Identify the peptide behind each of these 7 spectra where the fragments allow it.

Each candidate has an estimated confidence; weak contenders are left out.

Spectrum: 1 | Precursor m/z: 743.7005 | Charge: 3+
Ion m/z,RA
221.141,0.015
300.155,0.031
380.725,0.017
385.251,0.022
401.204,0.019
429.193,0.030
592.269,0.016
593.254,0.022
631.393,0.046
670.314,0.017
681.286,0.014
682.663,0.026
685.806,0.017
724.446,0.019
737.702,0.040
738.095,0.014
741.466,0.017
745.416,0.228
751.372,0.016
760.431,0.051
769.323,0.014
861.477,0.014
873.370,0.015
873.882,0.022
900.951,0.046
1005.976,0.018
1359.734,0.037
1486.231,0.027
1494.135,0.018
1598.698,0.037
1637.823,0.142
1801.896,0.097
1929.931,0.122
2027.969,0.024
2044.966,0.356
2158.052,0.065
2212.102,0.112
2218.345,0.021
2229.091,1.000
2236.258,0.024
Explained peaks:
y(3) +PLR	385.251
y(5) +FV	631.393
y(6) +E	760.431
y(6)^2	380.725
y(7) +T	861.477
y(10) +K(hib)HF	1359.734
y(12) +YD	1637.823
y(13)^2 +Y	900.951
y(14) +E	1929.931
y(15) +D	2044.966
y(16) +L	2158.052
b(3) +ALD	300.155
b(4) +E	429.193
b(5) +Y	592.269
b(12)	1598.698
y(15)-NH3	2027.969
a(4)	401.204
precursor-H2O^3	737.702
precursor	2229.091
Potential peptides: {"ALDEYYDK(hib)HFTEFVPLR": "80%", "something unlisted": "20%"}

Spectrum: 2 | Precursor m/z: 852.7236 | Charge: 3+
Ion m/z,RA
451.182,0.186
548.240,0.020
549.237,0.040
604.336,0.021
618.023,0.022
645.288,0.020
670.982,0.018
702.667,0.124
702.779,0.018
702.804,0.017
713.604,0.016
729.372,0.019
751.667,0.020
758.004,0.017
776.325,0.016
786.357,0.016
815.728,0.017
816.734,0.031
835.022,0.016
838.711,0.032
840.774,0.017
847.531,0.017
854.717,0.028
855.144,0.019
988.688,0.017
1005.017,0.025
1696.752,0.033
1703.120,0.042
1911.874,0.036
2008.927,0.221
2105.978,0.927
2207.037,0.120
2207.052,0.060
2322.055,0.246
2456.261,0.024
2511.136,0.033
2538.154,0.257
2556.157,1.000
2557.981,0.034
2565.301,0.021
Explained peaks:
y(15)	1911.874
y(16) +P	2008.927
y(17) +P	2105.978
y(18) +T	2207.037
y(19) +D	2322.055
b(4)	451.182
b(5) +P	548.240
b(6) +P	645.288
precursor	2556.157
Potential peptides: {"SFDTPPPPM(ox)DEK(hib)HNYYTSISK": "25%", "SFDTPPPPM(ox)DEKHNYYTSISK(hib)": "10%", "something unlisted": "65%"}

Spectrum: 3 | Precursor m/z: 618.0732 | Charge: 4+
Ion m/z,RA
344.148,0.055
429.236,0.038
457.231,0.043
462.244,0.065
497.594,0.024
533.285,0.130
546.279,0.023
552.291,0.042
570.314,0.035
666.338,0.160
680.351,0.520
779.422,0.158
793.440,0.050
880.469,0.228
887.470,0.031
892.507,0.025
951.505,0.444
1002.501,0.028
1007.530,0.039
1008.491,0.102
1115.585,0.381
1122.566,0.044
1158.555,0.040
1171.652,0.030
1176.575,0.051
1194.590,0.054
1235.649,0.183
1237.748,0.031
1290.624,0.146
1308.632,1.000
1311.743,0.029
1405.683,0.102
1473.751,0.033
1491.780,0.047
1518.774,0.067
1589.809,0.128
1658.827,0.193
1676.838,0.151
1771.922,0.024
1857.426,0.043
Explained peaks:
y(3) +WTR	462.244
y(4) +A	533.285
y(5) +F	680.351
y(6) +I	793.440
y(7) +S	880.469
y(8) +A	951.505
b(10)	1194.590
b(11) +N	1308.632
b(12) +P	1405.683
b(13) +I	1518.774
b(14) +A	1589.809
b(15) +S	1676.838
b(10)-H2O	1176.575
b(11)-H2O	1290.624
b(15)-H2O	1658.827
b(16)-H2O	1771.922
Potential peptides: {"EHQK(lac)GRPTSTNPIASIFAWTR": "35%", "something unlisted": "65%"}

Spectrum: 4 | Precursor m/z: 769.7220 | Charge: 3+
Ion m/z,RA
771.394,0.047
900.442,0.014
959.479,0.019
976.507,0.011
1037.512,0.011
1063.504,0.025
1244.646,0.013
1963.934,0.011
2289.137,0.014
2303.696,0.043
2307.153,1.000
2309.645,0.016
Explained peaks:
y(8)	900.442
y(9) +Y	1063.504
b(9)	959.479
b(11) +K(hib)A	1244.646
b(18)^2	1037.512
precursor	2307.153
Potential peptides: {"RATVVESSEK(hib)AYSEAHEISK": "40%", "something unlisted": "60%"}

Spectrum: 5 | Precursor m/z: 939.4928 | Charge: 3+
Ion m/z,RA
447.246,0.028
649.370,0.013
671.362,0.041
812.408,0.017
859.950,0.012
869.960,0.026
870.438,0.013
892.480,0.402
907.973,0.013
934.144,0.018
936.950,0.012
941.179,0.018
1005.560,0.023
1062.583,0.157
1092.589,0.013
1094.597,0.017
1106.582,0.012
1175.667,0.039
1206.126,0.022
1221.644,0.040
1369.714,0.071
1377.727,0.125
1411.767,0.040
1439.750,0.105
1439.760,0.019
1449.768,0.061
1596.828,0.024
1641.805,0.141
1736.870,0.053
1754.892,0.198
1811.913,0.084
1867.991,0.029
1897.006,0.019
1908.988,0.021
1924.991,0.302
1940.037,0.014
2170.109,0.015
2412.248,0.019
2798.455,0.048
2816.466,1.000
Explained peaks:
y(8)	892.480
y(9) +I	1005.560
y(10) +G	1062.583
y(11) +L	1175.667
y(13) +DS	1377.727
y(20)^2	1106.582
b(9)	1092.589
b(10) +E	1221.644
b(12) +FA	1439.750
b(14) +DS	1641.805
b(15) +L	1754.892
b(16) +G	1811.913
b(17) +I	1924.991
b(21)^2	1206.126
b(14)-H2O^2	812.408
b(15)-H2O	1736.870
a(17)	1897.006
precursor	2816.466
Potential peptides: {"KVVDYTTAK(hib)EFADSLGIPFLETSAK": "40%", "something unlisted": "60%"}

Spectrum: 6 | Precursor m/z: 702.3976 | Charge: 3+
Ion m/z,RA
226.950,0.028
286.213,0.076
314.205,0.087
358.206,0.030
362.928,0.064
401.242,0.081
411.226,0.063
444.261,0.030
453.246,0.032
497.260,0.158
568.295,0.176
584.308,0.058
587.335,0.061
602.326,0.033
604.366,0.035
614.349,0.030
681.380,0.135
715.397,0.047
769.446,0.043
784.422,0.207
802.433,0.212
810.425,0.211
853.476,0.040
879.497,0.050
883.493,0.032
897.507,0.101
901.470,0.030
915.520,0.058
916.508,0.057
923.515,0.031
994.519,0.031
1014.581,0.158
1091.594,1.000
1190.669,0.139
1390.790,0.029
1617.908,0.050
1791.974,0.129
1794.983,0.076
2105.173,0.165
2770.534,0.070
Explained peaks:
y(4)	497.260
y(5) +A	568.295
y(6) +I	681.380
y(7) +E	810.425
y(8) +L	923.515
y(10) +PA	1091.594
y(11) +V	1190.669
y(13) +SI	1390.790
y(15) +VQ	1617.908
y(17) +SS	1791.974
b(2) +K(lac)I	314.205
b(3) +S	401.242
b(5) +SV	587.335
b(6) +Q	715.397
b(6)^2	358.206
b(7) +S	802.433
b(8) +I	915.520
b(9) +V	1014.581
b(14)^2	769.446
b(17)^2 +ANA	897.507
y(8)-H2O^2	453.246
b(7)-H2O	784.422
b(16)-NH3^2	853.476
a(2)	286.213
precursor	2105.173
int PALE	411.226
Potential peptides: {"K(lac)ISSVQSIVPALEIANAHR": "55%", "something unlisted": "45%"}

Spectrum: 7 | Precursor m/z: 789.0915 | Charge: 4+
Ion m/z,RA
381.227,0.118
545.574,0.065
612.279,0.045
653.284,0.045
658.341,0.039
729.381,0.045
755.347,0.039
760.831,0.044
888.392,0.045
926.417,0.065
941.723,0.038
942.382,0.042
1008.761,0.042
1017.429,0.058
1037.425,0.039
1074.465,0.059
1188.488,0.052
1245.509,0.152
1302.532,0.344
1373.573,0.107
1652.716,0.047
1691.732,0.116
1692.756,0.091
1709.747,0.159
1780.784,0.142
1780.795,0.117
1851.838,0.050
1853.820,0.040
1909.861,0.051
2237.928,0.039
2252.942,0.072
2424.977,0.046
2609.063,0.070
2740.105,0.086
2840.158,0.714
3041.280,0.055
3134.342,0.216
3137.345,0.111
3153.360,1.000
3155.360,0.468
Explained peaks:
y(3) +PHK	381.227
y(7)	888.392
y(8) +E	1017.429
y(9) +G	1074.465
y(11) +GG	1188.488
y(12) +G	1245.509
y(13) +G	1302.532
y(14) +A	1373.573
y(26)	2252.942
y(28) +GD	2424.977
y(32)	2840.158
b(5)	658.341
b(6) +A	729.381
b(11)^2	612.279
b(18)	1652.716
b(19) +G	1709.747
b(20) +A	1780.784
b(21) +A	1851.838
b(21)^2	926.417
b(19)-H2O	1691.732
precursor	3153.360
Potential peptides: {"LK(lac)TENAGDQHGGGGGGGSGAAGGGGGENYDDPHK": "35%", "something unlisted": "65%"}

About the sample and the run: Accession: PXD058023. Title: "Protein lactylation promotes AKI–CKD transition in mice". The sample analysed here came from Mus musculus. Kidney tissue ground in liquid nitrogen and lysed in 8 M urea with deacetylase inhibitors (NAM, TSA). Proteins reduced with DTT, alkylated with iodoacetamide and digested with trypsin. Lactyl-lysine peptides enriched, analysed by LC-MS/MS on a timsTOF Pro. The sample was digested using trypsin. The data come from timsTOF Pro. Charge deconvolution was applied to those fragments whose charge was readable.